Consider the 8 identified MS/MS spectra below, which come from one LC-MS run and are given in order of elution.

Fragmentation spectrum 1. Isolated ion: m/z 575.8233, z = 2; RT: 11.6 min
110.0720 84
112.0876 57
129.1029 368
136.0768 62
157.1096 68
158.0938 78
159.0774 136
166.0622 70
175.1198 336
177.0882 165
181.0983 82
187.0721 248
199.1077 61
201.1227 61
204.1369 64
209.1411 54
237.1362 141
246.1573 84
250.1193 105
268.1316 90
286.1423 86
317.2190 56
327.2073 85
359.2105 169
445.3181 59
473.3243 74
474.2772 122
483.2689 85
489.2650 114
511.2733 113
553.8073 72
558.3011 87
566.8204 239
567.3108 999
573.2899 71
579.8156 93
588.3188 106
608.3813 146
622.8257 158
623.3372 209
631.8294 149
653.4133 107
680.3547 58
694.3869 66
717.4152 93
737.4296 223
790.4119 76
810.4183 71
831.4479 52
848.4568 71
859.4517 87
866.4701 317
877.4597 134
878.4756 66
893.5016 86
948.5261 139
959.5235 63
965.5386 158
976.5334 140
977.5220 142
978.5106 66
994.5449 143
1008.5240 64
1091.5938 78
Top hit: RTGIYAAGSVR
Certainty: 99%
Other possibilities: n/a
Precursor error: +5.7 ppm | Protein: CoB--CoM heterodisulfide reductase 1 iron-sulfur subunit A (DEACI_0457, A0A8S0W1S7) | Position in protein: 473-483 | Measured neutral mass: 1149.632 Da
Fragment annotation: 112.0876 = Imm-R-NH3, 136.0768 = Imm-Y, 157.1096 = y1-H2O, 158.0938 = y1-NH3, 175.1198 = y1, 489.2650 = y10-NH3²⁺, 566.8204 = precursor-H2O²⁺, 567.3108 = precursor-NH3²⁺, 790.4119 = b8, 859.4517 = b9-H2O, 877.4597 = b9, 893.5016 = y9, 959.5235 = b10-NH3, 976.5334 = b10, 977.5220 = y10-NH3, 994.5449 = y10

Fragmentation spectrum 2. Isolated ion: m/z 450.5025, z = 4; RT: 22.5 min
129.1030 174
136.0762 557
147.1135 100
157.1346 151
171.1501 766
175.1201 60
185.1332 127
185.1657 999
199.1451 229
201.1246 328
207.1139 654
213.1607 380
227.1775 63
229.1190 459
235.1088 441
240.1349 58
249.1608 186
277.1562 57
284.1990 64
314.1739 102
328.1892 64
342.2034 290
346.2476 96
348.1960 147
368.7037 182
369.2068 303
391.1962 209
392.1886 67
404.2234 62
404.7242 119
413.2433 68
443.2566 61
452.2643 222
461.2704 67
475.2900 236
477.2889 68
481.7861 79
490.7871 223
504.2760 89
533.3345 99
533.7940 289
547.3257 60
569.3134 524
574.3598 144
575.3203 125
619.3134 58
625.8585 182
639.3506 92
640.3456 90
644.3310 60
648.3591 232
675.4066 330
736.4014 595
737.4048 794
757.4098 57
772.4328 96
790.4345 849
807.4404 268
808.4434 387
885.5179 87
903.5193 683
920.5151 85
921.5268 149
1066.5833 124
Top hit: IRRQELPSLSDISER
Certainty: 90%
Other possibilities: n/a
Precursor error: +6.2 ppm | Protein: ATP-dependent RNA helicase CshA (DEACI_0370, A0A8S0Y3W4) | Position in protein: 369-383 | Measured neutral mass: 1797.981 Da
Fragment annotation: 175.1201 = y1, 342.2034 = b5²⁺, 391.1962 = y3, 481.7861 = b8-H2O²⁺, 490.7871 = b8²⁺, 504.2760 = y4, 547.3257 = b9²⁺, 619.3134 = y5, 639.3506 = b11-H2O²⁺, 648.3591 = b11²⁺
Another precursor seems to contribute: VLAYLDTVEKAK (3+), giving 147.1135 = y1, 213.1607 = b2, 284.1990 = b3, 346.2476 = y3, 475.2900 = y4, 574.3598 = y5, 675.4066 = y6, 790.4345 = y7, 903.5193 = y8, 1066.5833 = y9

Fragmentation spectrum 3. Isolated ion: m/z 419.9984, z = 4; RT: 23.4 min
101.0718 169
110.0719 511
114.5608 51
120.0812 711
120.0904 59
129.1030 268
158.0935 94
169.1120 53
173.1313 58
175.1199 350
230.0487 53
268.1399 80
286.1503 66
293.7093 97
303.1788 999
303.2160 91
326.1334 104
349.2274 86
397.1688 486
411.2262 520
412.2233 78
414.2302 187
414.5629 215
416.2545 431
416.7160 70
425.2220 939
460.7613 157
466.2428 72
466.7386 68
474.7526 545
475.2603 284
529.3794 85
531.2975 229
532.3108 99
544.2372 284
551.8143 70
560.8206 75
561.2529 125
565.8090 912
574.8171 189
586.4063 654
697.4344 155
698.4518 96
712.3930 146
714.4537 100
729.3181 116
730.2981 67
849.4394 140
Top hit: ALREAGNHVISILGAR
Certainty: 90%
Other possibilities: n/a
Precursor error: +9.7 ppm | Protein: Cytochrome-c3 hydrogenase, gamma subunit (DEACI_2508, A0A8S0WPS0) | Position in protein: 121-136 | Measured neutral mass: 1675.964 Da
Fragment annotation: 110.0719 = Imm-H, 158.0935 = y1-NH3, 175.1199 = y1, 286.1503 = y3-NH3, 303.1788 = y3, 425.2220 = b8²⁺, 466.2428 = b9-NH3²⁺, 474.7526 = b9²⁺, 531.2975 = b10²⁺, 565.8090 = b11-H2O²⁺, 574.8171 = b11²⁺, 849.4394 = b8
Another precursor seems to contribute: HGMAFQGLLKR (3+), giving 303.2160 = y2, 397.1688 = b4, 544.2372 = b5, 586.4063 = y5, 729.3181 = b7

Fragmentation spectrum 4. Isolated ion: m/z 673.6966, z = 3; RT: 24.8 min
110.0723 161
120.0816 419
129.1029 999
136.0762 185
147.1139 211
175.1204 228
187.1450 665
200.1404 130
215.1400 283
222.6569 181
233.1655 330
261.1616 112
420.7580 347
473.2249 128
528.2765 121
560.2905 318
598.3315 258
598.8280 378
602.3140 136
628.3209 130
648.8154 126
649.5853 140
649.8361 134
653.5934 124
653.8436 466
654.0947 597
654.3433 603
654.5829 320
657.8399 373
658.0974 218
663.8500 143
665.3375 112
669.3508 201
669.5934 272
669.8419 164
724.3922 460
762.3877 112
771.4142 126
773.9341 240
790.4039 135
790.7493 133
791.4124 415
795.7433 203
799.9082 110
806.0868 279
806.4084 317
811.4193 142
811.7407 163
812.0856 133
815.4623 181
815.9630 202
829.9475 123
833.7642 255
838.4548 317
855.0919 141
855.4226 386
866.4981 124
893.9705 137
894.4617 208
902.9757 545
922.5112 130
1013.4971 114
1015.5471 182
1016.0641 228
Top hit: TLEEVGQEFGVTRERIR
Certainty: 90%
Other possibilities: n/a
Precursor error: +6.7 ppm | Protein: RNA polymerase sigma factor SigA (sigA, A0A8S0Y4Z0) | Position in protein: 355-371 | Measured neutral mass: 2018.068 Da
Fragment annotation: 120.0816 = Imm-F, 175.1204 = y1, 187.1450 = a2, 215.1400 = b2, 222.6569 = y3²⁺, 473.2249 = b4, 724.3922 = y12²⁺, 773.9341 = y13²⁺, 829.9475 = y14-NH3²⁺, 838.4548 = y14²⁺, 893.9705 = y15-H2O²⁺, 894.4617 = y15-NH3²⁺, 902.9757 = y15²⁺

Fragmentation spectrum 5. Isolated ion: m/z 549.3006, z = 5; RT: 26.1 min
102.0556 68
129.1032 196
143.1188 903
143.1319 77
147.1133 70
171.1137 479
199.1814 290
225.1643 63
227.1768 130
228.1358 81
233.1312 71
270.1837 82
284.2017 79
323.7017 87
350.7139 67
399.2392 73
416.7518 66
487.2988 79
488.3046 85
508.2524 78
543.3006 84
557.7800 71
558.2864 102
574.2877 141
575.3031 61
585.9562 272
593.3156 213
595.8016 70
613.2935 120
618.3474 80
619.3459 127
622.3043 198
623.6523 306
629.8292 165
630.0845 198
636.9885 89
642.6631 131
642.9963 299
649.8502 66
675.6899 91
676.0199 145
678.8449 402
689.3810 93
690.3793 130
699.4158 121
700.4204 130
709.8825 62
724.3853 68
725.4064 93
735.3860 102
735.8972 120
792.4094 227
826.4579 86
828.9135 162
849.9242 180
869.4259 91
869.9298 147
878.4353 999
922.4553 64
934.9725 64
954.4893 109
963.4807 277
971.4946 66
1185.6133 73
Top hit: IIPYSKVVSVGDDAITIDKESHVEK
Certainty: 90%
Other possibilities: n/a
Precursor error: +6.5 ppm | Protein: PRC-barrel domain protein (DEACI_0527, A0A8S0VVP1) | Position in protein: 52-76 | Measured neutral mass: 2741.467 Da
Fragment annotation: 102.0556 = Imm-E, 129.1032 = y1-H2O, 147.1133 = y1, 199.1814 = a2, 227.1768 = b2, 487.2988 = b4, 585.9562 = y16³⁺, 593.3156 = y10²⁺, 649.8502 = y11²⁺, 678.8449 = b13-NH3²⁺, 828.9135 = y15²⁺, 869.4259 = y16-H2O²⁺, 869.9298 = y16-NH3²⁺, 878.4353 = y16²⁺, 971.4946 = y8, 1185.6133 = y10

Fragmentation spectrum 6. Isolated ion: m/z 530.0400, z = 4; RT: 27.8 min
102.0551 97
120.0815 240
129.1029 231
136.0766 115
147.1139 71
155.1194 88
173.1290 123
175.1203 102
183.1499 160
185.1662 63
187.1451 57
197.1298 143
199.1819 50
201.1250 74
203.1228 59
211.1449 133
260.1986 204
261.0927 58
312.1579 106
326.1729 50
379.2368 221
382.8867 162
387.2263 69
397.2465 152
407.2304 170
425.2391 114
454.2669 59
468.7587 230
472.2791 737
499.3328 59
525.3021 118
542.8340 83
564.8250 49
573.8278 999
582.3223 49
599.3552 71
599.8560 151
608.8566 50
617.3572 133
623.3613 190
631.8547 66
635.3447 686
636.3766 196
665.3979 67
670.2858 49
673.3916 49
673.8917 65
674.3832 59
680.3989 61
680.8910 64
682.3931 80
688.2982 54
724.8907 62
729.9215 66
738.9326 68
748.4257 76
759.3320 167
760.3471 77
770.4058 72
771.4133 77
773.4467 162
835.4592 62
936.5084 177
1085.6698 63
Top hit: QIMEDAAIVPIYHSKVFR
Certainty: 99%
Other possibilities: n/a
Precursor error: +8.0 ppm | Protein: Periplasmic oligopeptide-binding protein (DEACI_1014, A0A8S0WWL1) | Position in protein: 517-534 | Measured neutral mass: 2116.131 Da
Fragment annotation: 102.0551 = Imm-E, 120.0815 = Imm-F, 136.0766 = Imm-Y, 175.1203 = y1, 382.8867 = y9³⁺, 387.2263 = y6²⁺, 468.7587 = y7²⁺, 525.3021 = y8²⁺, 564.8250 = y9-H2O²⁺, 573.8278 = y9²⁺, 582.3223 = y15³⁺, 623.3613 = y10²⁺, 670.2858 = b6-H2O, 688.2982 = b6, 759.3320 = b7, 773.4467 = y6, 936.5084 = y7

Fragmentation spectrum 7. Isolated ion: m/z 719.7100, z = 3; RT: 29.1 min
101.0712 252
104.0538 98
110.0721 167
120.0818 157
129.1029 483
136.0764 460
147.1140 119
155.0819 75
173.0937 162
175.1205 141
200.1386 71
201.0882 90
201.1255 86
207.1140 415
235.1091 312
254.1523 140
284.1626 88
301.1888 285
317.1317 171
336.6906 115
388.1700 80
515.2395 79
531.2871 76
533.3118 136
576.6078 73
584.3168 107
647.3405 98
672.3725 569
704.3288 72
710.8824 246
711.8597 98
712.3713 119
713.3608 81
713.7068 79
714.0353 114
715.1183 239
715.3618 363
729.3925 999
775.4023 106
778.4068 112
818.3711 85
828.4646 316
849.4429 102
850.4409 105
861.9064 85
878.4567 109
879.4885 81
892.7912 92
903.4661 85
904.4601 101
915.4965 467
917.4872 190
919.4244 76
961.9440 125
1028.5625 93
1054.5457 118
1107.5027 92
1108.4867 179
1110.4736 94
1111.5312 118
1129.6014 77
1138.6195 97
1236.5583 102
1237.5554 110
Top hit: GMQATNTGGPITISVGPETLGR
Certainty: 90%
Other possibilities: n/a
Precursor error: +8.6 ppm | Protein: ATP synthase subunit beta (atpD, A0A8S0XAE2) | Position in protein: 68-89 | Measured neutral mass: 2156.108 Da
Fragment annotation: 101.0712 = Imm-Q, 104.0538 = Imm-M, 175.1205 = y1, 254.1523 = int. VGP, 317.1317 = b3, 336.6906 = y6²⁺, 388.1700 = b4, 672.3725 = y6, 712.3713 = y7-NH3, 713.7068 = precursor-H2O³⁺, 714.0353 = precursor-NH3³⁺, 729.3925 = y7, 828.4646 = y8, 915.4965 = y9, 1111.5312 = b12-H2O

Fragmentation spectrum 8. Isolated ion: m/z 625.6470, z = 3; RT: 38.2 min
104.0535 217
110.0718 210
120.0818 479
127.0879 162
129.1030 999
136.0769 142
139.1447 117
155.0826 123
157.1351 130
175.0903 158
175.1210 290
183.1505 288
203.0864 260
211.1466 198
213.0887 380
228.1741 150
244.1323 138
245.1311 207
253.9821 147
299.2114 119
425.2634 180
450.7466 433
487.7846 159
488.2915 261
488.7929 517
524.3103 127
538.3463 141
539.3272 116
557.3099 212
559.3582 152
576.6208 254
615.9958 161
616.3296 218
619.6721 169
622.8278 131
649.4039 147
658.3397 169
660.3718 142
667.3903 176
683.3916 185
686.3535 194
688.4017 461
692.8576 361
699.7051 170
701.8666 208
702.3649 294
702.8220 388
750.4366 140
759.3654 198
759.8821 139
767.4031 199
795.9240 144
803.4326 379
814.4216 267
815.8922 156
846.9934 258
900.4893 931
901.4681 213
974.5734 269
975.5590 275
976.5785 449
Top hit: FPLLSDQEMM[Oxidation]ELLHR
Certainty: 85%
Other possibilities: FPLLSDQEM[Oxidation]MELLHR (10%)
Precursor error: +6.7 ppm | Protein: RNA polymerase sigma factor (DEACI_2546, A0A8S0XC67) | Position in protein: 13-27 | Measured neutral mass: 1873.919 Da
Fragment annotation for the first candidate: 104.0535 = Imm-M, 110.0718 = Imm-H, 120.0818 = Imm-F, 175.1210 = y1, 245.1311 = b2, 425.2634 = y3, 538.3463 = y4, 576.6208 = y14³⁺, 667.3903 = y5, 702.8220 = y11²⁺, 759.3654 = y12²⁺, 814.4216 = y6, 815.8922 = y13²⁺
Another precursor seems to contribute: VKAPDPARDFFASVVPDEALLSR (4+), giving 299.2114 = b3, 559.3582 = y5, 688.4017 = y6, 803.4326 = y7

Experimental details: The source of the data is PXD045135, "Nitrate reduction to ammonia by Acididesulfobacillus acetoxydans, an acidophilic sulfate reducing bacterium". The sample was taken from Acididesulfobacillus acetoxydans. Experimental condition: strain: DSM 29876; material: cells; medium: anoxic basal medium with glycerol and yeast extract; time: mid-exponential phase; treatment: sulfate as electron acceptor (20 mM sulfate). For digestion, trypsin was used. Setup: Orbitrap Exploris 480, HCD.